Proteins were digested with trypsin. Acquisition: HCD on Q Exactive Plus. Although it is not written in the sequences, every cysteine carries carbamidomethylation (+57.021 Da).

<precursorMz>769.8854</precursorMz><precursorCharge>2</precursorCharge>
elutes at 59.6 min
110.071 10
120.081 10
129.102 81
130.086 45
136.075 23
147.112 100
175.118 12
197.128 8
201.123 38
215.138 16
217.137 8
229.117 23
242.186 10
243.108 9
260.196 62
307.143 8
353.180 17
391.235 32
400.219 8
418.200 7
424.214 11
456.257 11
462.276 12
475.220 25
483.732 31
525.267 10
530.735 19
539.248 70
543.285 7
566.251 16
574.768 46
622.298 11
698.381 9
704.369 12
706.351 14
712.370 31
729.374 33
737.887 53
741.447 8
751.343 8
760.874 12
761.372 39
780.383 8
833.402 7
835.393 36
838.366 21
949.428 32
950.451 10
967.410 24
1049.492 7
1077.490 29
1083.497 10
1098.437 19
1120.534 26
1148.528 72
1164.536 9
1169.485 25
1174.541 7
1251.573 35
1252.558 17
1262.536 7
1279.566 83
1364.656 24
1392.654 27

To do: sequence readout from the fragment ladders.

Since the precursor at m/z 769.8854 has charge 2+, its neutral mass is 1537.756 Da.

y ions, from the C-terminus, starting at water plus a proton (19.018):
y1 147.112: +128.094 = K
y2 260.196: +113.084 = L/I
y3 391.235: +131.039 = M
y4 462.276: +71.041 = A
y6 704.369: +242.093 = maybe N + Q; order not shown
y(n) 1083.497: +379.128 = a stretch of undetermined residues
The gap from the last y ion to the whole peptide (MH+) is 455.27, which corresponds to a stretch of undetermined residues

b ions, from the N-terminus, starting at a proton (1.007):
b2 229.117: +228.110 = maybe D + L/I, or E + V, or M + P; order not shown
b4 456.257: +227.140 = maybe A + R, or L/I + N, or Q + V; order not shown
b5 543.285: +87.028 = S
b6 706.351: +163.066 = Y
b7 835.393: +129.042 = E
b8 949.428: +114.035 = N
b9 1077.490: +128.062 = Q
b10 1148.528: +71.038 = A
b11 1279.566: +131.038 = M
b12 1392.654: +113.088 = L/I
From the final b ion to the full peptide (MH+, water subtracted): 128.10 = K

Sequence with mass gaps: <gap 228.110><gap 227.140>SYENQAMLK. Leu and Ile weigh the same, so both are written L.

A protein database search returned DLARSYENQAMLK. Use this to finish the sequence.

Gap 228.110 -> DL (228.111)
Gap 227.140 -> AR (227.138)
Whole peptide: calculated 1537.756 Da, measured 1537.756.

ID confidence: high
Interpreted peaks: y1 at 147.112, y2 at 260.196, y3 at 391.235, y4 at 462.276, y6 at 704.369, y9 at 1083.497, y12(2+) at 712.370, b2 at 229.117, b4 at 456.257, b5 at 543.285, b6 at 706.351, b7 at 835.393, b7(2+) at 418.200, b8 at 949.428, b8(2+) at 475.220, b9 at 1077.490, b9(2+) at 539.248, b10 at 1148.528, b10(2+) at 574.768, b11 at 1279.566, b12 at 1392.654, y1-H2O at 129.102, y1-NH3 at 130.086, y2-H2O at 242.186, b9-NH3(2+) at 530.735, b10-NH3(2+) at 566.251, b11-NH3 at 1262.536, a2 at 201.123, a9 at 1049.492, a10 at 1120.534, a11 at 1251.573, a12 at 1364.656, precursor-H2O(2+) at 760.874, precursor-NH3(2+) at 761.372, internal NQ at 243.108, Y immonium at 136.075